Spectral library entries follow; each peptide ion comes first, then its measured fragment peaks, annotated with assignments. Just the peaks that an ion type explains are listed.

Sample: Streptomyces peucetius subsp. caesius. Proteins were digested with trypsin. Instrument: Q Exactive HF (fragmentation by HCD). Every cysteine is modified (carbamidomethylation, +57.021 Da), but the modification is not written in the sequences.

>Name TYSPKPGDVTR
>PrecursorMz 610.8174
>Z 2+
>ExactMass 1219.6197
157.097:8.6 [int(SP-28)] 175.119:7.3 [y_1] 185.091:8.3 [int(SP)] 226.155:45.0 [int(PK)] 237.123:63.5 [a_2] 265.118:30.2 [b_2] 295.177:5.2 [int(SPK-18)] 313.187:8.3 [int(SPK)]
352.151:5.4 [b_3] 375.235:17.5 [y_3] 386.719:14.3 [y_7^2] 435.247:11.4 [y_8^2] 478.762:14.6 [y_9^2] 644.336:100.0 [y_6] 869.481:50.2 [y_8] 956.523:22.7 [y_9]
Estimated probability: 0.99

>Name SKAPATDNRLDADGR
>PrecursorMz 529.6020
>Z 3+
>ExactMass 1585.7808
129.113:3.1 [imm(R)] 141.102:10.2 [int(AP-28)] 158.093:7.3 [y_1-17] 169.097:10.1 [int(AP)] 173.091:4.9 [int(AT)] 175.119:14.2 [y_1] 198.124:6.1 [b_2-18] 199.108:7.1 [b_2-17]
200.141:3.1 [int(KA)] 215.113:3.6 [y_2-17] 216.135:29.0 [b_2] 228.134:19.6 [b_5^2] 232.141:100.0 [y_2] 240.137:3.9 [int(APA)] 269.161:15.0 [b_3-18] 287.171:13.7 [b_3]
418.205:12.0 [y_4] 434.213:7.8 [y_12^3] 458.731:24.4 [y_8^2] 566.765:5.3 [y_10^2] 602.289:10.4 [y_11^2] 642.304:10.2 [y_12-17^2] 650.817:48.9 [y_12^2] 686.334:42.7 [y_13^2]
Estimated probability: 0.99

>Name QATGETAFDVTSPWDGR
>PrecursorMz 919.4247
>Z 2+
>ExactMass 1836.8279
155.082:18.8 [int(AT-18)] 159.077:9.0 [int(TG)] 159.092:7.7 [imm(W)] 172.108:21.1 [a_2] 173.092:11.2 [int(AT)] 175.119:25.6 [y_1] 182.092:12.0 [b_2-18] 183.077:13.5 [b_2-17]
187.072:19.2 [int(GE)] 200.103:24.2 [b_2] 201.124:7.2 [int(VT)] 232.141:100.0 [y_2] 270.108:15.9 [int(TGE-18)] 283.141:10.8 [b_3-18] 284.123:16.9 [b_3-17] 288.118:26.4 [int(TGE)]
301.151:10.4 [b_3] 341.147:17.2 [b_4-17] 347.168:7.6 [y_3] 469.205:11.5 [b_5-18] 470.186:12.3 [b_5-17] 570.257:8.1 [b_6-18] 571.237:12.4 [b_6-17] 613.275:9.3 [y_5-17]
630.300:59.6 [y_5] 641.293:7.4 [b_7-18] 642.279:6.9 [b_7-17] 717.332:37.3 [y_6] 818.381:52.0 [y_7] 903.385:7.8 [b_9-18] 910.417:26.4 [precursor-18^2] 917.448:54.2 [y_8]
1032.474:58.2 [y_9] 1179.541:65.2 [y_10] 1250.579:41.6 [y_11] 1351.630:37.6 [y_12] 1537.700:25.1 [y_14] 1638.733:18.8 [y_15]
Estimated probability: 0.99